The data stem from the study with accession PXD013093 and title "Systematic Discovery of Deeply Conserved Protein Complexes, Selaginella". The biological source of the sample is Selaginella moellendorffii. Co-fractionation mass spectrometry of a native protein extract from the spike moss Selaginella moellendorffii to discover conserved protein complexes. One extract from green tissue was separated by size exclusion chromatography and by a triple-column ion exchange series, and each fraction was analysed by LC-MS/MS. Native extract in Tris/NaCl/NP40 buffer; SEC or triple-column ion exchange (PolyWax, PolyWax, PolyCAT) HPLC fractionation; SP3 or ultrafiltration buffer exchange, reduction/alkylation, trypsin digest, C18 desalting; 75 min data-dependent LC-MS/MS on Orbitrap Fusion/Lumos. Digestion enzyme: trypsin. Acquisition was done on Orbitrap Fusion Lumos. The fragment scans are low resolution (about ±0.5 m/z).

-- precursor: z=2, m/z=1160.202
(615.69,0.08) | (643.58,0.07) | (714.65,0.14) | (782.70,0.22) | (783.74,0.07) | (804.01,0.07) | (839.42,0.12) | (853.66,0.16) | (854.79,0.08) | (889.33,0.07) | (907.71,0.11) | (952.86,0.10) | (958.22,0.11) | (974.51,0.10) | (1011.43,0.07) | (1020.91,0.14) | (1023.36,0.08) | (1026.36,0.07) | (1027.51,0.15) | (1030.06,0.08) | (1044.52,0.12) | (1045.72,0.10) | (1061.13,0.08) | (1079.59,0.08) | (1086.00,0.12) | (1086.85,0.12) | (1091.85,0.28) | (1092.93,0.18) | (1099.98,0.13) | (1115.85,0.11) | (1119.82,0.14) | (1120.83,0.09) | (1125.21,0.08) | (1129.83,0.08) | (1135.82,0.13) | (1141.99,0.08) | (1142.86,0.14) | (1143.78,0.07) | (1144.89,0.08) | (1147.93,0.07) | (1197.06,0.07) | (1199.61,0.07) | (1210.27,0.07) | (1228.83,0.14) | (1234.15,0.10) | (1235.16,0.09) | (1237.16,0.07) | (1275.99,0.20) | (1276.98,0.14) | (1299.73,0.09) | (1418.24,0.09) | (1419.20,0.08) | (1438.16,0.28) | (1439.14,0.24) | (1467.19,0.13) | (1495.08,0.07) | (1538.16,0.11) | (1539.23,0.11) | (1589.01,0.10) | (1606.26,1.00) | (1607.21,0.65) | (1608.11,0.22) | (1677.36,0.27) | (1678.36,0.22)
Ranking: {"FILLGVAPAPLQFVAPNILLGR": "90%"}
Calculated mass: 2318.3878 Da
Matched intensity: 46%
Backbone bonds with an ion: 8 of 21
Taxon: Selaginella moellendorffii
What each peak is: y15 = 1606.26, y15 13C = 1607.21, y13 = 1438.16, y16 = 1677.36, y13 13C = 1439.14, y16 13C = 1678.36, y7 = 782.70, y8 = 853.66, b7 = 714.65, y10 = 1099.98, b14 = 1467.19, y21^2 = 1086.85, y16^2 = 839.42, b15 13C = 1539.23, b15 = 1538.16, y9 = 952.86, a6 = 615.69, b6 = 643.58